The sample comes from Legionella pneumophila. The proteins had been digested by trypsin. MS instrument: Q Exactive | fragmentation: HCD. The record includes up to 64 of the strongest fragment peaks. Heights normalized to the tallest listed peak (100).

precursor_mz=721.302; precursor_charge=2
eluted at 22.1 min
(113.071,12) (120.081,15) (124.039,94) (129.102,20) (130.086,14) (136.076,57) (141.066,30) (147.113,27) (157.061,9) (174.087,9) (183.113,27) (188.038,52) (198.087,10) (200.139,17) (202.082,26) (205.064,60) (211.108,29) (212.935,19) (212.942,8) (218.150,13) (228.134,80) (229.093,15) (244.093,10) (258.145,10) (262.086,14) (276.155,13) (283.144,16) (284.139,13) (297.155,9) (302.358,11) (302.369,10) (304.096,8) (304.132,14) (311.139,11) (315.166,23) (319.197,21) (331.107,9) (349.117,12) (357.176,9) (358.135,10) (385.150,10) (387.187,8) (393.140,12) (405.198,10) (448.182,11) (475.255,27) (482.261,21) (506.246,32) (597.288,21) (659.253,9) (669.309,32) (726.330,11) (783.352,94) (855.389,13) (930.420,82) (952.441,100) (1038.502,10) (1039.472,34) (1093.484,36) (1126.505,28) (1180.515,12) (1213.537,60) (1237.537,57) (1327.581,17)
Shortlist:
#1 GM[Oxidation]GSYFGEDYTAK (prob. 0.99)
Elemental formula: C63H88N14O23S | Monoisotopic mass: 1440.5867 Da | Backbone bonds with an ion: 11 of 12
Fragment ions:
(113.071,12)[?] (120.081,15)[F immonium] (124.039,94)[?] (129.102,20)[y1-H2O] (130.086,14)[y1-NH3] (136.076,57)[Y immonium] (141.066,30)[b2-CH4SO] (147.113,27)[y1] (157.061,9)[?] (174.087,9)[?] (183.113,27)[?] (188.038,52)[?] (198.087,10)[b3-CH4SO] (200.139,17)[y2-H2O] (202.082,26)[?] (205.064,60)[b2] (211.108,29)[?] (212.935,19)[?] (212.942,8)[?] (218.150,13)[y2] (228.134,80)[?] (229.093,15)[?] (244.093,10)[?] (258.145,10)[?] (262.086,14)[b3] (276.155,13)[?] (283.144,16)[?] (284.139,13)[?] (297.155,9)[?] (302.358,11)[?] (302.369,10)[?] (304.096,8)[?] (304.132,14)[?] (311.139,11)[?] (315.166,23)[?] (319.197,21)[y3] (331.107,9)[b4-H2O] (349.117,12)[b4] (357.176,9)[?] (358.135,10)[?] (385.150,10)[?] (387.187,8)[?] (393.140,12)[?] (405.198,10)[?] (448.182,11)[b5-CH4SO] (475.255,27)[?] (482.261,21)[y4] (506.246,32)[?] (597.288,21)[y5] (659.253,9)[b6] (669.309,32)[?] (726.330,11)[y6] (783.352,94)[y7] (855.389,13)[?] (930.420,82)[y8] (952.441,100)[?] (1038.502,10)[?] (1039.472,34)[?] (1093.484,36)[y9] (1126.505,28)[?] (1180.515,12)[y10] (1213.537,60)[?] (1237.537,57)[y11] (1327.581,17)[?]